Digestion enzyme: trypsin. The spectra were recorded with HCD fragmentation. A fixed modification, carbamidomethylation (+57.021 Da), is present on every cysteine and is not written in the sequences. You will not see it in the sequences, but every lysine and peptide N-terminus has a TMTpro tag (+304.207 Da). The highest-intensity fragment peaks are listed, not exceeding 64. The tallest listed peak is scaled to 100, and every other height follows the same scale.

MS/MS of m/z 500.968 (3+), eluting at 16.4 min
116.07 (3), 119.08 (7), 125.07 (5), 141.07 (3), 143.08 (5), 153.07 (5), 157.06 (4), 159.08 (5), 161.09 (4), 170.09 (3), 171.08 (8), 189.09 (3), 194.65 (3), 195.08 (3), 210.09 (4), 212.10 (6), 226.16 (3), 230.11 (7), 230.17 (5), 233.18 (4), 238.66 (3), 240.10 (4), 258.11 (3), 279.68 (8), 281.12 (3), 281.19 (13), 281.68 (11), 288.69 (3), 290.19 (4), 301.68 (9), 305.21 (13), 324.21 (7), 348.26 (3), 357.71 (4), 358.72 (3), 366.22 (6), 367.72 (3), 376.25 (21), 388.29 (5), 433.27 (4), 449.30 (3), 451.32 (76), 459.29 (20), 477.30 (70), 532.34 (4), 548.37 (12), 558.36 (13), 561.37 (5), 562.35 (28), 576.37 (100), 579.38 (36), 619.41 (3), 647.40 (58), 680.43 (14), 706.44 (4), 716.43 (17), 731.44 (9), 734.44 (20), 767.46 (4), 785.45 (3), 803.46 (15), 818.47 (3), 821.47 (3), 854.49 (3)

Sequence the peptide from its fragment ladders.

In neutral form, the 3+ precursor at m/z 500.968 has a mass of 1499.882 Da.

y series, C-terminal end first, starting from the mass of water plus a proton (19.018):
y1 451.32: +432.30 = K(+304.21)
y2 579.38: +128.06 = Q
y3 680.43: +101.05 = T
y4 767.46: +87.03 = S
y5 854.49: +87.03 = S
Subtract the last y ion from the whole peptide (MH+): 646.40 = a gap, perhaps R + W, after taking off the terminal +304.21

Reading the b ions from the N-terminus, with a proton (1.007) as the start:
b1 376.25: +375.24 = A with the terminal +304.21
b2 477.30: +101.05 = T
b3 576.37: +99.07 = V
b4 647.40: +71.03 = A
b5 734.44: +87.04 = S
b6 821.47: +87.03 = S
Remaining mass between the last b ion and MH+ - H2O: 661.41 = a stretch that the mass alone does not identify

Matched peptide: ATVASSTQK. Calculated mass: 1499.880 Da.

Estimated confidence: firm
Fragment annotation: 141.07 [AS-H2O internal] | 159.08 [AS internal] | 161.09 [ST-CO internal] | 171.08 [ST-H2O internal] | 189.09 [ST internal] | 212.10 [TQ-H2O internal] | 226.16 [y1++] | 230.11 [TQ internal] | 281.68 [y2-NH3++] | 290.19 [y2++] | 305.21 [tag ion] | 348.26 [a1] | 376.25 [b1] | 449.30 [a2] | 451.32 [y1] | 459.29 [b2-H2O] | 477.30 [b2] | 548.37 [a3] | 558.36 [b3-H2O] | 561.37 [y2-H2O] | 562.35 [y2-NH3] | 576.37 [b3] | 579.38 [y2] | 647.40 [b4] | 680.43 [y3] | 706.44 [a5] | 716.43 [b5-H2O] | 734.44 [b5] | 767.46 [y4] | 803.46 [b6-H2O] | 821.47 [b6] | 854.49 [y5]